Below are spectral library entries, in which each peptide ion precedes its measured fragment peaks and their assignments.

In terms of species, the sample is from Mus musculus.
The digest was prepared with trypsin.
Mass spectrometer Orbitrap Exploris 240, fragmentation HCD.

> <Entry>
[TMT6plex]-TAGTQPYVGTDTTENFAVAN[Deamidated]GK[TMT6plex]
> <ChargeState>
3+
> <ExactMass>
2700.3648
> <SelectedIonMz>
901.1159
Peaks
110.070 (14)
120.079 (7) "imm. F"
136.074 (6) "imm. Y"
176.157 (3)
185.089 (3)
217.078 (4) "int. TD"
228.100 (4)
230.167 (29) "tag ion"
233.125 (11) "int. PY-CO"
244.089 (3) "int. EN"
248.177 (10)
261.120 (9) "int. PY"
262.115 (4) "int. NF"
282.104 (3)
300.114 (6)
319.180 (7)
331.213 (4) "b1"
335.685 (7)
376.270 (13) "y1"
393.216 (7)
402.250 (6) "b2"
416.708 (6)
432.290 (3)
433.291 (51) "y2"
459.273 (3) "b3"
460.750 (6)
474.746 (5)
500.296 (6)
522.742 (4)
524.278 (3)
532.322 (3) "a4"
542.306 (5) "b4-H2O"
548.316 (25) "y3"
560.315 (19) "b4"
577.342 (8)
619.352 (57) "y4"
633.279 (3) "int. PYVGTD"
644.346 (5)
660.378 (19) "a5"
670.363 (9) "b5-H2O"
687.367 (4)
688.371 (100) "b5"
688.423 (5)
698.656 (3)
708.856 (3)
717.424 (3)
718.418 (31) "y5"
752.862 (3)
785.422 (4) "b6"
789.453 (30) "y6"
832.405 (3)
920.489 (18) "a7"
936.520 (11) "y7"
947.474 (3)
948.484 (34) "b7"
1019.557 (9) "a8"
1047.551 (37) "b8"
1050.561 (8) "y8"
1104.575 (9) "b9"
1161.600 (3) "y9-H2O"
1179.598 (4) "y9"
1205.614 (4) "b10"
1320.646 (4) "b11"
1524.793 (3)
Conf.: 0.99

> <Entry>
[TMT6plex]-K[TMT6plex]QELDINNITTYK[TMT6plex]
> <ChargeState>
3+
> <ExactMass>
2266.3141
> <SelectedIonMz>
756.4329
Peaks
110.070 (5)
133.041 (3)
136.074 (2) "imm. Y"
171.110 (2)
173.147 (2)
188.156 (2)
228.104 (3)
229.089 (3) "int. NN"
230.167 (18) "tag ion"
248.177 (6)
344.244 (2)
358.241 (4) "b2²⁺"
376.270 (17) "y1"
408.765 (7)
422.762 (13) "b3²⁺"
465.306 (3)
479.303 (8) "b4²⁺"
487.816 (3)
500.823 (6)
536.315 (7)
536.815 (100) "b5²⁺"
539.331 (18) "y2"
579.358 (3)
587.417 (3) "b1"
592.861 (2)
593.357 (12) "b6²⁺"
627.867 (2)
636.381 (7)
640.376 (22) "y3"
649.880 (4)
650.377 (36) "b7²⁺"
684.887 (5)
693.399 (9)
697.396 (3)
698.391 (2) "b8-H2O²⁺"
698.885 (7) "b8-NH3²⁺"
706.894 (2)
707.397 (34) "b8²⁺"
715.475 (2) "b2"
723.413 (3) "y4-H2O"
740.418 (2)
741.422 (46) "y4"
750.758 (4) "precursor-NH3³⁺"
763.938 (3) "b9²⁺"
796.944 (2)
805.455 (2) "b10-H2O²⁺"
844.513 (4) "b3"
854.504 (7) "y5"
864.487 (3)
914.497 (3)
915.503 (4)
917.512 (3)
918.508 (4)
957.598 (3) "b4"
968.543 (5) "y6"
1047.073 (3)
1055.583 (3)
1072.622 (15) "b5"
1082.589 (5) "y7"
1093.553 (3)
1185.708 (3) "b6"
1195.672 (2) "y8"
1299.750 (3) "b7"
1413.782 (4) "b8"
Conf.: 0.99

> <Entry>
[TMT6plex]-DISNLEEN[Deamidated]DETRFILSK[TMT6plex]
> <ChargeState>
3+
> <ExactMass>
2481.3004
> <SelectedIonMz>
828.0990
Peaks
120.079 (8) "imm. F"
188.157 (7)
230.166 (72) "tag ion"
245.073 (7) "int. EN[Deamidated]"
248.176 (6)
273.207 (10)
331.212 (6)
345.191 (64) "b1"
345.701 (6)
376.270 (29) "y1"
430.280 (17) "a2"
444.295 (15)
458.274 (23) "b2"
463.300 (36) "y2"
490.311 (44)
543.362 (36)
545.304 (19) "b3"
547.342 (49) "y7²⁺"
576.383 (44) "y3"
602.857 (6) "y8-H2O²⁺"
603.393 (20)
611.862 (54) "y8²⁺"
626.398 (8)
631.351 (8) "a4"
659.346 (52) "b4"
669.374 (100) "y9²⁺"
682.365 (9)
689.464 (26) "y4"
690.394 (22)
703.884 (7)
714.422 (7)
718.375 (9) "y10-NH3²⁺"
726.886 (28) "y10²⁺"
744.433 (17) "a5"
772.427 (33) "b5"
791.406 (12) "y11²⁺"
822.423 (12) "precursor-NH3³⁺"
823.875 (8) "b12²⁺"
836.530 (30) "y5"
854.502 (9)
873.473 (7) "a6"
901.467 (43) "b6"
912.469 (7) "y13²⁺"
918.500 (9)
1002.512 (7) "a7"
1013.003 (8) "y15²⁺"
1013.507 (12) "y15²⁺ M+1"
1030.508 (23) "b7"
1047.538 (7)
1048.517 (11)
1063.012 (6)
1069.540 (9) "y16²⁺"
1070.046 (16) "y16²⁺ M+1"
1127.060 (10)
1145.533 (44) "b8"
1154.068 (10)
1162.576 (16)
1163.075 (36)
1179.618 (8)
1180.617 (16)
1260.557 (20) "b9"
1295.641 (6)
1337.741 (6) "y9"
1389.600 (7) "b10"
Conf.: 0.99